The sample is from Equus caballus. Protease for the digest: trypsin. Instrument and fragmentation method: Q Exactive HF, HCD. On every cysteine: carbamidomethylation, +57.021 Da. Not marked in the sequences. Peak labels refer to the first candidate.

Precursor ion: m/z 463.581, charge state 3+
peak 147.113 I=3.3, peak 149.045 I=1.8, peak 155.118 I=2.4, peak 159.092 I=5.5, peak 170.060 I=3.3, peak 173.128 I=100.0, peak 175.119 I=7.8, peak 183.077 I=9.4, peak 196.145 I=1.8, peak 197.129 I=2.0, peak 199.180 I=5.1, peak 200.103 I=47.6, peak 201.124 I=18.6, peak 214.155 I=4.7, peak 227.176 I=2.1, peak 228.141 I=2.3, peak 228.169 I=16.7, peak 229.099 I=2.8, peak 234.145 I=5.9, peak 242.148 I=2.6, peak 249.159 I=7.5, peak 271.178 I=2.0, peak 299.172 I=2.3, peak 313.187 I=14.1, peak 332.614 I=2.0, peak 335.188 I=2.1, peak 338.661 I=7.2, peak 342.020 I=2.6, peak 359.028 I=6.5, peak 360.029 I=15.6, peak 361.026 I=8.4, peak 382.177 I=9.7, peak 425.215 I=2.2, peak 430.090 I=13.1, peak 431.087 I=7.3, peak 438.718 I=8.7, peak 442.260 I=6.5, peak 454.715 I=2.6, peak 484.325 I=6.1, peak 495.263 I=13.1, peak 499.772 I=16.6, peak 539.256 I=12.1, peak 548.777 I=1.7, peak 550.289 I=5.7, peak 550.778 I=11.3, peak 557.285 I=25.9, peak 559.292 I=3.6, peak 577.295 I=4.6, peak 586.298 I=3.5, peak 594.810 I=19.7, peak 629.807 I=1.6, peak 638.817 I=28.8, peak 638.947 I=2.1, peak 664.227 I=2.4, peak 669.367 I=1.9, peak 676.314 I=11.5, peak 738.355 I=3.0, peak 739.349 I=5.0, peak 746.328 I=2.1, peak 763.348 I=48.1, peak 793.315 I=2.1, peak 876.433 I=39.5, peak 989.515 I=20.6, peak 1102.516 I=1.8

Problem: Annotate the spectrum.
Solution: [(173.13, "a2"), (175.12, "y1"), (199.18, "int(II-CO)"), (200.10, "int(AQ)"), (201.12, "b2"), (214.16, "int(QI-CO)"), (227.18, "int(II)"), (242.15, "int(QI)"), (299.17, "int(VAQ)"), (313.19, "int(AQI)"), (338.66, "y5 2+"), (382.18, "y6 2+"), (425.22, "y3"), (438.72, "y7 2+"), (495.26, "y8 2+"), (539.26, "y4"), (550.29, "y9-H2O 2+"), (550.78, "y9-NH3 2+"), (559.29, "y9 2+"), (586.30, "y10-NH3 2+"), (594.81, "y10 2+"), (676.31, "y5"), (746.33, "y6-NH3"), (763.35, "y6"), (876.43, "y7"), (989.52, "y8")]

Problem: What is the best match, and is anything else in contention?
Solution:
1. TVAQIISHNSYR | 0.99

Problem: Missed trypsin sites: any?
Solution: No.

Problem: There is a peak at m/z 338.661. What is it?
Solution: m/z 338.661 = y5 2+; the last 5 residues (HNSYR), charge 2+.

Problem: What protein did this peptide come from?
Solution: Serine protease 8 (PRSS8, F7BC37), residues 131 to 142.

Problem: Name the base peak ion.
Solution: The ion at m/z 173.128 is a2, corresponding to the first 2 residues (TV), charge 1+, minus CO.